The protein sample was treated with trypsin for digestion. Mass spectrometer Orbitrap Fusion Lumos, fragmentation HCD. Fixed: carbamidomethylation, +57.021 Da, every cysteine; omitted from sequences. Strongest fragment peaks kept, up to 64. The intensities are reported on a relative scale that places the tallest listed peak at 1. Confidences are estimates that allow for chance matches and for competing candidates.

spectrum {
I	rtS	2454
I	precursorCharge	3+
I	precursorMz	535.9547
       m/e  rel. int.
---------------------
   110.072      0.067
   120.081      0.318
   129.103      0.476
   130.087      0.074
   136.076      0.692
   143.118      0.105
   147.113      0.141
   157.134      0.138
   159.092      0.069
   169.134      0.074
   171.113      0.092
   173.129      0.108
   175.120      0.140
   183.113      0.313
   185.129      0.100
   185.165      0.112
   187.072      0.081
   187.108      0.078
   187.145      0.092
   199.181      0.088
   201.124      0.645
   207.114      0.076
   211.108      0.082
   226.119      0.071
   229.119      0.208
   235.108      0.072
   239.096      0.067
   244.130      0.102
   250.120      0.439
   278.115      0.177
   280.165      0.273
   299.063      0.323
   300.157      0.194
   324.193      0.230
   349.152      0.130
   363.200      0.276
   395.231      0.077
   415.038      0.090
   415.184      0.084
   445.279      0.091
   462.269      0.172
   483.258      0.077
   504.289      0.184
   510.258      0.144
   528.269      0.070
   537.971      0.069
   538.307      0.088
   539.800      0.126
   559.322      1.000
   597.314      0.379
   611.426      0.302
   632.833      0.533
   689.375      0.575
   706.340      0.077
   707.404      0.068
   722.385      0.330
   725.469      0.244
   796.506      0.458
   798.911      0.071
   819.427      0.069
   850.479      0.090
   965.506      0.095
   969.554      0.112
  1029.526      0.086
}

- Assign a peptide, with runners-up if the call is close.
  EVLADLDKYPVSTR
Reliability: almost certain, 99%

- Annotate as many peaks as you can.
  imm(Y) 136.076 | internal-LA-CO 157.134 | y1 175.120 | internal-LA 185.129 | internal-AD 187.072 | internal-VS 187.108 | a2 201.124 | b2-H2O 211.108 | b2 229.119 | internal-DK 244.130 | y5++ 280.165 | internal-LAD 300.157 | b3-H2O 324.193 | y3 363.200 | b4-H2O 395.231 | internal-ADLD 415.184 | y4 462.269 | y8++ 483.258 | b5-H2O 510.258 | b5 528.269 | y9++ 539.800 | y5 559.322 | y10++ 597.314 | y11++ 632.833 | y12++ 689.375 | y6 722.385 | y7 850.479 | y8 965.506 | b9-H2O 1029.526

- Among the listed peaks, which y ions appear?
  y1, y3, y4, y5, y6, y7, y8, y9, y10, y11 and y12.

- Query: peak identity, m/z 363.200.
  Peak at m/z 363.200, assigned y3: the last 3 residues (STR), charge 1+.

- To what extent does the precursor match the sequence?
  The m/z should be 535.9543 in theory, so the error is +0.8 ppm.